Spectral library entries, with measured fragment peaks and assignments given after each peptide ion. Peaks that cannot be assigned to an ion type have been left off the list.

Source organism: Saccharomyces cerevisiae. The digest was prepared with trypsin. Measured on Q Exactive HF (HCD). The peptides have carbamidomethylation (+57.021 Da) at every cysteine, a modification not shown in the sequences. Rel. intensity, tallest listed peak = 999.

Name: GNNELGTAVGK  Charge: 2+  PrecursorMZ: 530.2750
  129.1023(604) [y1-H2O]
  130.0861(126) [y1-NH3]
  147.1126(257) [y1]
  155.0445(136) [b2-NH3]
  172.0710(235) [b2]
  186.1236(144) [y2-H2O]
  204.1346(599) [y2]
  269.0877(175) [b3-NH3]
  374.2396(166) [y4]
  398.1307(112) [b4-NH3]
  475.2881(154) [y5]
  514.3004(104) [y6-H2O]
  532.3082(999) [y6]
  645.3950(655) [y7]
  774.4357(228) [y8]
  888.4758(195) [y9]
Confidence: confident, 99%